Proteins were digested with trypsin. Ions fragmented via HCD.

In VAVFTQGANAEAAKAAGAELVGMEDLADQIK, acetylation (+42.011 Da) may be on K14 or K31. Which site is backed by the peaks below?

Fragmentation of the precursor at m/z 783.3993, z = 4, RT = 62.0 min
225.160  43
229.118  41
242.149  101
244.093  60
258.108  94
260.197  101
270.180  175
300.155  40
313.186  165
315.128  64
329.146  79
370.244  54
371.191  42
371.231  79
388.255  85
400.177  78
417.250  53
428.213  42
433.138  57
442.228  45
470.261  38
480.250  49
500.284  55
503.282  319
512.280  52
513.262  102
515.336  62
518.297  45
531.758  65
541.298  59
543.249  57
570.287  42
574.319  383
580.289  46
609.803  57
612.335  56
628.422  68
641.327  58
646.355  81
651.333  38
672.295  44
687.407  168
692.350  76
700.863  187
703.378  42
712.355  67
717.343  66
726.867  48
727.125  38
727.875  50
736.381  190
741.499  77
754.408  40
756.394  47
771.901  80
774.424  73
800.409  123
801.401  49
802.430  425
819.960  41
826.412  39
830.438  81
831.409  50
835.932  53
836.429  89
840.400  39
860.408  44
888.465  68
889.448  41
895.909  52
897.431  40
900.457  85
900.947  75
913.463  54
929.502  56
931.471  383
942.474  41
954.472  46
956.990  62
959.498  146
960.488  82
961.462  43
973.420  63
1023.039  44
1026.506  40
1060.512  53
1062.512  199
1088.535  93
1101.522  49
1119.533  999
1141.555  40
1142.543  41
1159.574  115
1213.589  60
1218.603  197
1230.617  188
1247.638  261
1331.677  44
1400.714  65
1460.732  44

Agreement with y5 at 574.319, y7 at 802.430 and y10 at 1119.533 is found for K14 but not for K31. K14 is the modified position, so the peptide reads VAVFTQGANAEAAK[+42.0106]AAGAELVGMEDLADQIK.

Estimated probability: 0.90
Annotated peaks:
m/z 1119.533: y10
m/z 802.430: y7
m/z 574.319: y5
m/z 931.471: y8
m/z 503.282: y4
m/z 1062.512: y9
m/z 1218.603: y11
m/z 736.381: b15++
m/z 1230.617: b13
m/z 700.863: b14++
m/z 270.180: b3
m/z 687.407: y6
m/z 313.186: internal AAK[+42.0106]
m/z 959.498: b10
m/z 800.409: b17++
m/z 1159.574: b12
m/z 260.197: y2
m/z 242.149: internal AK[+42.0106]
m/z 258.108: internal GAE
m/z 1088.535: b11
m/z 836.429: b18++ iso1
m/z 900.457: b19++
m/z 388.255: y3
m/z 646.355: b6
m/z 771.901: b16++
m/z 329.146: internal AGAE
m/z 371.231: y3-NH3
m/z 692.350: b14-NH3++
m/z 888.465: b9
m/z 1400.714: b14
m/z 531.758: y9++
m/z 315.128: internal NAE
m/z 956.990: b20++
m/z 1213.589: b13-NH3
m/z 244.093: internal DQ
m/z 433.138: internal GMED
m/z 609.803: y11++
m/z 500.284: b5-H2O
m/z 913.463: y8-H2O
m/z 370.244: y3-H2O
m/z 417.250: b4
m/z 835.932: b18++
m/z 1101.522: y10-H2O
m/z 954.472: y28+++
m/z 442.228: internal EAAK[+42.0106]
m/z 518.297: b5
m/z 1460.732: y13
m/z 1331.677: y12
m/z 703.378: b7
m/z 371.191: internal GAEL
m/z 428.213: internal LADQ
m/z 229.118: internal DL
m/z 942.474: b10-NH3
m/z 1142.543: b12-NH3
m/z 300.155: internal DLA
m/z 1141.555: b12-H2O